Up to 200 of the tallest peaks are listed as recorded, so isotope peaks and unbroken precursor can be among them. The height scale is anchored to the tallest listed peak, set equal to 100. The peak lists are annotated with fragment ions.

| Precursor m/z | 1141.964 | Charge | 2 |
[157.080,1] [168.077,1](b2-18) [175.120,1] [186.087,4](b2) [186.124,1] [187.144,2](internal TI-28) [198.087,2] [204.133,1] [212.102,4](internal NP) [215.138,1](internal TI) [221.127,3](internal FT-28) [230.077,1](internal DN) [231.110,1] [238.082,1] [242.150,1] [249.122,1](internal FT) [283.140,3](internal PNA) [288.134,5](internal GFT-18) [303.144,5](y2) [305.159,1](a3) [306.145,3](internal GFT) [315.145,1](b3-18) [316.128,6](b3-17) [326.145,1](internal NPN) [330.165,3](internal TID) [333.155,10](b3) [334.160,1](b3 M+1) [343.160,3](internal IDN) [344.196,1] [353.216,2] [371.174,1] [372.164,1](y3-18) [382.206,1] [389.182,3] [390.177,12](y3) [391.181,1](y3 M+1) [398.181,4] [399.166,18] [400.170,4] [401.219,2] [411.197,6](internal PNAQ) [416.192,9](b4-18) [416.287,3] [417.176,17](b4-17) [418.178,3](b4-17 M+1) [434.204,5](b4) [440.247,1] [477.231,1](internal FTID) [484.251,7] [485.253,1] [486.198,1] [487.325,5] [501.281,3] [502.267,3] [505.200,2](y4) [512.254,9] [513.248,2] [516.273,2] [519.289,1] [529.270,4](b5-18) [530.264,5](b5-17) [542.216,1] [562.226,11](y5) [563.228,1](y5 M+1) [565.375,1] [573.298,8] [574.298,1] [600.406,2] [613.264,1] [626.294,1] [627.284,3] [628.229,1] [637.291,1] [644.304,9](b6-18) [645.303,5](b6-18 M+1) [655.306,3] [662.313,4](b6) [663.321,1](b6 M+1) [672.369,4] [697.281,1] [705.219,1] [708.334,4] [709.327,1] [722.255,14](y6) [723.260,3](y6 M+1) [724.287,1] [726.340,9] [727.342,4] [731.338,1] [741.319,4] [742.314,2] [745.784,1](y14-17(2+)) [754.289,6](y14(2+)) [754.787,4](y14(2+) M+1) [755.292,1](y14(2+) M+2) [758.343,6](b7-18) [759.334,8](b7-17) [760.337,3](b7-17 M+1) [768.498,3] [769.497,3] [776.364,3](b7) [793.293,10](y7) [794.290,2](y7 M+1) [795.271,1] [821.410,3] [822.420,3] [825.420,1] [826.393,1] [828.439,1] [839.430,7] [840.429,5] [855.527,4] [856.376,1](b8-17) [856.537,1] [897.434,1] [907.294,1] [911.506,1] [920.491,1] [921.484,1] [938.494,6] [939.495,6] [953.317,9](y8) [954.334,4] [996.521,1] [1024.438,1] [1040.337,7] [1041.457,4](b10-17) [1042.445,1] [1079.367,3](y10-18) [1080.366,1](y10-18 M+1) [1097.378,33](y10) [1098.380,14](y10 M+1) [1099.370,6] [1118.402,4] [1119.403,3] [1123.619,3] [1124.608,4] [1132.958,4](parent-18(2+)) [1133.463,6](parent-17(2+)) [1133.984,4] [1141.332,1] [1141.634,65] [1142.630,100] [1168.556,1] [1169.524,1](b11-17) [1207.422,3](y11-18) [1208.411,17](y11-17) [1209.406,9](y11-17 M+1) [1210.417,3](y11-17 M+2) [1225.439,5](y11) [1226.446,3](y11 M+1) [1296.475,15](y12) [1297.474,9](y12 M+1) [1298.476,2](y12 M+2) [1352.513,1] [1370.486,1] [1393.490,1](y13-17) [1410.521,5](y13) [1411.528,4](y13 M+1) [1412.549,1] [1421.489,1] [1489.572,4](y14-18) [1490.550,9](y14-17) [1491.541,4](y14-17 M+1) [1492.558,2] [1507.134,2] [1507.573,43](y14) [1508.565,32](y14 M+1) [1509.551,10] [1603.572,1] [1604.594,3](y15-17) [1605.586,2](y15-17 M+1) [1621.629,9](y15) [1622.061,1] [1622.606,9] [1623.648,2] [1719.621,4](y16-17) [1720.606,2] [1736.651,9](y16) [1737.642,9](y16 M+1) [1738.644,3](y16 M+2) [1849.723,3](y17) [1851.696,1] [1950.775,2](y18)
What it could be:
#1 QGFTIDNPNAQGSC[Carbamidomethyl]AC[Carbamidomethyl]GDSFH: very high, 99%
Mods: carbamidomethylation on C14 and carbamidomethylation on C16 | Formula: C93H135N29O35S2 | Share of listed intensity explained: 54% | Bond coverage: 17 of 20 | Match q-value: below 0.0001 | Protein: Core domain-containing protein (FRAAL5127, Q0RFH6) | Organism: Frankia alni | Residues the ladder does not order: Q1-G2, G12-S13, F20-H21

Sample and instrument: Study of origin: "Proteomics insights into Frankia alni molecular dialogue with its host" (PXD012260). The sample material stems from Frankia alni ACN14a. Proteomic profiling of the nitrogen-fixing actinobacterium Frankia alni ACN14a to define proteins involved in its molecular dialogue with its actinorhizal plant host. The sample: strain: ACN14a. Digested with trypsin. Measured on Q Exactive.